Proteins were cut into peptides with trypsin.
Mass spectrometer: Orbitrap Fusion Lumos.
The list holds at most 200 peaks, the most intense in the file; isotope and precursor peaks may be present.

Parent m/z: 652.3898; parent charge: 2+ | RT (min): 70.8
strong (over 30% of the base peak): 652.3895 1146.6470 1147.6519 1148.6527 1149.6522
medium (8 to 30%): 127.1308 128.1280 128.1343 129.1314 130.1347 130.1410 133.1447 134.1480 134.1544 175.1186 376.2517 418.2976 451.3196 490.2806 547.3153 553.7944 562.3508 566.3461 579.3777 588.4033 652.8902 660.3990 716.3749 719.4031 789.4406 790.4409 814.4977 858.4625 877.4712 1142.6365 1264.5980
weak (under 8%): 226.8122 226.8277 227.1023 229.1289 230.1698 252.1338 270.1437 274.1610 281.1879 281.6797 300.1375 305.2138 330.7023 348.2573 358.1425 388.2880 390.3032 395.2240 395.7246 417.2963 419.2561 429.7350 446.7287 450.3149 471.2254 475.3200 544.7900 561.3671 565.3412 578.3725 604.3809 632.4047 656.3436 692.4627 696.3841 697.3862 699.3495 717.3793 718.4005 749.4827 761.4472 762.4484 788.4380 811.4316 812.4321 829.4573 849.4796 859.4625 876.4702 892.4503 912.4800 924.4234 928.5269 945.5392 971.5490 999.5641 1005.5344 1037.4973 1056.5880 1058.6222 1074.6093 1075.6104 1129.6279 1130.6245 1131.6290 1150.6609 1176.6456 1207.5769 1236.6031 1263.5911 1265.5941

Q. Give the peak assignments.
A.
175.1186  y1 +R
490.2806  y4 +MIA
716.3749  y6 +PE
829.4573  y7 +L
928.5269  y8 +V
376.2517  b1 +[+304.2071]-A
475.3200  b2 +V
588.4033  b3 +L
814.4977  b5 +PE
945.5392  b6 +M
1058.6222  b7 +I
229.1289  y2-NH3
699.3495  y6-NH3
348.2573  a1
652.3895  precursor^2
305.2138  intact tag
127.1308  tag reporter
128.1280  tag reporter
128.1343  tag reporter
129.1314  tag reporter
130.1347  tag reporter
130.1410  tag reporter
133.1447  tag reporter
134.1480  tag reporter
134.1544  tag reporter
652.8902  precursor^2 iso1
717.3793  y6 iso1

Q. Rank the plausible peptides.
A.
- [+304.2071]-AVLPEMIAR [firm]
Another precursor seems to contribute: [+304.2071]-IWDASPATNMDK[+304.2071] (3+, m/z 653.02): y1 451.3196, y2 566.3461, b2 604.3809, y3 697.3862, b3 719.4031, b4 790.4409, y4 811.4316, b5 877.4712, y5 912.4800